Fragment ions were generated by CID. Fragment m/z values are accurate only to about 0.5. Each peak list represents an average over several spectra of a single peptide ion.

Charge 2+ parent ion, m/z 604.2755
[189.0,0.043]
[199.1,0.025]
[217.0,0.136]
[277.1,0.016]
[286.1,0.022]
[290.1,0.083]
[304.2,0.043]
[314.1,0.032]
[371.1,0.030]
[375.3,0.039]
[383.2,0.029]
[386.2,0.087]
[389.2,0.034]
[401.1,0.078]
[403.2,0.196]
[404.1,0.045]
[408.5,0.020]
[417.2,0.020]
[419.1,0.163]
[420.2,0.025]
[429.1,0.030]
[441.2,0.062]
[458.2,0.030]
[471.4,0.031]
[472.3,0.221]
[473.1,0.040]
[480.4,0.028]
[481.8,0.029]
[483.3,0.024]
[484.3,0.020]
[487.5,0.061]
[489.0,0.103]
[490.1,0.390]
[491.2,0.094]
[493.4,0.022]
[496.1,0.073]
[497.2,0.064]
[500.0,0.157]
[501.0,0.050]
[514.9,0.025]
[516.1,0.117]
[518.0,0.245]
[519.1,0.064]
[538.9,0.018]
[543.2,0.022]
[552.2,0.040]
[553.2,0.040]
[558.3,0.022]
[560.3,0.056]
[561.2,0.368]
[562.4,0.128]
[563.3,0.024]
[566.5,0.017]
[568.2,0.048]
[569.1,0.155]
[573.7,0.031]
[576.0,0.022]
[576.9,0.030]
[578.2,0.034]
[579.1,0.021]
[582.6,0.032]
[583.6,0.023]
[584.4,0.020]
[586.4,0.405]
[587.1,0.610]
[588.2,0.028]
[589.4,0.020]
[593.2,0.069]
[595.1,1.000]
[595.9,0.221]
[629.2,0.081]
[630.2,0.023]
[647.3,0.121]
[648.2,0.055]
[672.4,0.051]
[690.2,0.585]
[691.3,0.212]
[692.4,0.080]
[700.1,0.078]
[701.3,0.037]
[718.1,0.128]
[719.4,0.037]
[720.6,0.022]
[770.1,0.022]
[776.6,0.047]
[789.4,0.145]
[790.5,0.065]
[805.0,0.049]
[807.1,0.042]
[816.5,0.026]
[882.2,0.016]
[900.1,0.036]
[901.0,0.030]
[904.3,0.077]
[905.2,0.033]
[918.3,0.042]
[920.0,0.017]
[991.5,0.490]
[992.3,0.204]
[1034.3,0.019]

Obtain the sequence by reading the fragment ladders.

For precursor m/z 604.2755 and charge 2+: neutral mass 1206.536 Da.

y series (read from the C-terminus; start 19.018, water plus a proton):
y2 290.1: +271.1 = a gap that could be D + R
y3 403.2: +113.1 = L/I
y4 490.1: +86.9 = S
y5 561.2: +71.1 = A
y6 690.2: +129.0 = E
y7 789.4: +99.2 = V
y8 904.3: +114.9 = D
y9 991.5: +87.2 = S
Going from the last y ion to the whole peptide (MH+): 216.0 = a gap that could be C + L/I, or D + T, or E + S

The b ions, taken from the N-terminus, build up from a proton (1.007):
b2 217.0: +216.0 = a gap that could be C + L/I, or D + T, or E + S
b4 419.1: +202.1 = a gap that could be A + M, or C + V, or D + S, or T + T
b5 518.0: +98.9 = V
b6 647.3: +129.3 = E
b7 718.1: +70.8 = A
b9 918.3: +200.2 = a gap that could be A + E, or C + P, or L/I + S, or T + V
From the end of the b ladder to the whole peptide (MH+, less water): 271.2 = a gap that could be D + R

Combined: (216.0 Da)SDVEASL(271.1 Da). These steps give only the mass of each gap. Any L could be I.

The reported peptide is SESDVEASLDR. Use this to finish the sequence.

216.0 Da is SE, whose residues add up to 216.075.
271.1 Da is DR, whose residues add up to 271.128.
The whole peptide comes to 1206.536 Da, against 1206.536 measured.

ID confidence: near certain
Peaks accounted for:
189.0 a2
199.1 b2-H2O
217.0 b2
286.1 b3-H2O
290.1 y2
386.2 y3-NH3 or y7-H2O 2+
401.1 b4-H2O
403.2 y3
404.1 y3 isotope
419.1 b4
420.2 b4 isotope
472.3 y4-H2O
490.1 y4
491.2 y4 isotope
500.0 b5-H2O
501.0 b5-H2O isotope
518.0 b5
519.1 b5 isotope
543.2 y5-H2O
561.2 y5
595.1 precursor-H2O 2+
629.2 b6-H2O
630.2 b6-H2O isotope
647.3 b6
648.2 b6 isotope
690.2 y6
691.3 y6 isotope
718.1 b7
789.4 y7
790.5 y7 isotope
904.3 y8
905.2 y8 isotope
918.3 b9
991.5 y9